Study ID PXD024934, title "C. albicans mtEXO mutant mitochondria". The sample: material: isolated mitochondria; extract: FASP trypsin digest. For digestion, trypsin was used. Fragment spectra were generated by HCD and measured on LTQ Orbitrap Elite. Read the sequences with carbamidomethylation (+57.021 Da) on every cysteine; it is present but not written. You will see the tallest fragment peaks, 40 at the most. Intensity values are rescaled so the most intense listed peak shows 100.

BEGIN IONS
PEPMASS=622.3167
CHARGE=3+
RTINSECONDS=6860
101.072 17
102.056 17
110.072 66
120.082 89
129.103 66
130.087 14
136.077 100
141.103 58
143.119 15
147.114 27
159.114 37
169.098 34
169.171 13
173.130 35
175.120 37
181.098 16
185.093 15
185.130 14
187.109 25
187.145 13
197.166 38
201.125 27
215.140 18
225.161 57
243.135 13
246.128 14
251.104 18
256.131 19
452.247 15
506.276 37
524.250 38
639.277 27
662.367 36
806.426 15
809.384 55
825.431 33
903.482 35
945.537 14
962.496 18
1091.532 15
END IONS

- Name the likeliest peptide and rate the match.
  PASIYELEHYGVPFSR (confidence 99%)

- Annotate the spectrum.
  * 136.08 = Y immonium
* 120.08 = F immonium
* 110.07 = H immonium
* 141.10 = a2
* 175.12 = y1
* 506.28 = y4
* 662.37 = y6
* 173.13 = SI-CO internal
* 169.10 = b2
* 825.43 = y7
* 201.13 = SI internal
* 256.13 = b3
* 962.50 = y8
* 215.14 = EL-CO internal
* 102.06 = E immonium
* 1091.53 = y9
* 243.14 = EL internal

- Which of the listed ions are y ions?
  y1, y4, y6, y7, y8 and y9.